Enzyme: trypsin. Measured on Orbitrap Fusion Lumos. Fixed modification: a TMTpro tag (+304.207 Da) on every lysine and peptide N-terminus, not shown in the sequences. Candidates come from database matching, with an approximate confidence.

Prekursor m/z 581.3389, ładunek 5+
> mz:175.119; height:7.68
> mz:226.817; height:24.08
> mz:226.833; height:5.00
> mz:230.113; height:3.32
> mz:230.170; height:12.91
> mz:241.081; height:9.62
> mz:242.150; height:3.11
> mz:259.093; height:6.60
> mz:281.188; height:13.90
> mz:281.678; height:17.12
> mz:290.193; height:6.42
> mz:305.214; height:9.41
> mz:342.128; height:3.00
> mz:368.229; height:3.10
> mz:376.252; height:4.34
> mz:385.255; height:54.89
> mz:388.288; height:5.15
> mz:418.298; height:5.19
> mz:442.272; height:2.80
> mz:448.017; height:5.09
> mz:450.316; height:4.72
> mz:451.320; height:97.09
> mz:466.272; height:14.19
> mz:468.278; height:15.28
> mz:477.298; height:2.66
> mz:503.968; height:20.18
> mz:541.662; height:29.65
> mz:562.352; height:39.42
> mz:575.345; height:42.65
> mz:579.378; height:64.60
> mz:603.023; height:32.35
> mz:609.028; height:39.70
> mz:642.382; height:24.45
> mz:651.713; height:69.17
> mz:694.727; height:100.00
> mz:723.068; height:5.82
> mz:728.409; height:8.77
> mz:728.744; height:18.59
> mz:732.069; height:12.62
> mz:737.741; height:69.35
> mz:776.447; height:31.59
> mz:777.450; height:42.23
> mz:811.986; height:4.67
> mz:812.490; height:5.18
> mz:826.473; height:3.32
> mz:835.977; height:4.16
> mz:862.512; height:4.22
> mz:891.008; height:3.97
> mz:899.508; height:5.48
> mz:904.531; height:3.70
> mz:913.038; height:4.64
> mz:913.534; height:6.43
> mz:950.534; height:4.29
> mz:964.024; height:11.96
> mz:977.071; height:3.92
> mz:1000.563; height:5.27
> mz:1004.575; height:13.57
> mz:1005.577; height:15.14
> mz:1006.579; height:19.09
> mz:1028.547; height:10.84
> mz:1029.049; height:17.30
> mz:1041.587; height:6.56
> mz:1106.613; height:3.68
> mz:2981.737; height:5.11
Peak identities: 451.32 = y1+ +K, 579.38 = y2+ +Q, 290.19 = y2++, 466.27 = b7+++, 503.97 = b8+++ +L, 811.99 = b9++ +L, 541.66 = b9+++, 862.51 = b10++ +T, 575.35 = b10+++, 913.04 = b11++ +T, 609.03 = b11+++, 977.07 = b12++ +Q, 651.71 = b12+++, 1041.59 = b13++ +E, 694.73 = b13+++, 737.74 = b14+++ +E, 562.35 = y2-NH3+, 281.68 = y2-NH3++, 904.53 = b11-NH3++, 230.11 = internal-TQ, 241.08 = internal-EE-H2O, 242.15 = internal-LQ, 259.09 = internal-EE, 305.21 = intact tag, 812.49 = b9++ iso1, 913.53 = b11++ iso1
Sequences that fit:
1) SGTRKEELLTTQEELQK (99%)
Modifications: only the fixed ones; Chemical formula: C107[13C]21H219N27[15N]6O41; Monoisotopic mass: 2901.6593 Da; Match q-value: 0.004; Order not fixed by the main ion series: S1-E7